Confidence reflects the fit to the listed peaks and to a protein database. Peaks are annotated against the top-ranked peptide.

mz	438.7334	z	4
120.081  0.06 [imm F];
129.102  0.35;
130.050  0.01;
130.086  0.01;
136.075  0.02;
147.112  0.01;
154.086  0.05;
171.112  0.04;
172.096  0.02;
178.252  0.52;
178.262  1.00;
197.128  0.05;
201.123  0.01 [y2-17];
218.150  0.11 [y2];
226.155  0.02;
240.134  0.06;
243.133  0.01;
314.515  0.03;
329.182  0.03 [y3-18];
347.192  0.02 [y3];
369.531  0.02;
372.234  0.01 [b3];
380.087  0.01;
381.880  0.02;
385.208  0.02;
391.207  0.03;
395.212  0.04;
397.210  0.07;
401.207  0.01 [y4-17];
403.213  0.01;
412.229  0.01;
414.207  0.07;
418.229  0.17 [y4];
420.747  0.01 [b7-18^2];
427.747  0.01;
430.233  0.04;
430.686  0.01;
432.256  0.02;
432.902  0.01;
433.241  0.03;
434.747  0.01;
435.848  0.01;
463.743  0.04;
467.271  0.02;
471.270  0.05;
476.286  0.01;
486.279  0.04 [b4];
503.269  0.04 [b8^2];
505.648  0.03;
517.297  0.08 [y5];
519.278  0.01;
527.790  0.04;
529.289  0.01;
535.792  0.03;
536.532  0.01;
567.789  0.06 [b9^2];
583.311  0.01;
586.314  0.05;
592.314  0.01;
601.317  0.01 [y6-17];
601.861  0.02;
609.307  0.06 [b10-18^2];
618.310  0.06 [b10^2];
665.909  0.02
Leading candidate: SRKNPKFM(+15.99)ETVAEKA [high]
Calculated mass: 1750.9036 Da; Mass error: +0.5 ppm; Cleavages seen: 8 of 14; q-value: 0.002; Organism: Homo sapiens

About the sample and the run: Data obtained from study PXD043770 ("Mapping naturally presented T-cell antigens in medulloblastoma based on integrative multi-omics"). Sample: Homo sapiens. The sample: material: brain tumor tissue; clinical group: medulloblastoma; extract: HLA class II immunoprecipitation (Tü39 and L243). No protease step here; the peptides were measured undigested. The spectra come from Orbitrap Fusion Lumos, and fragmentation was by HCD.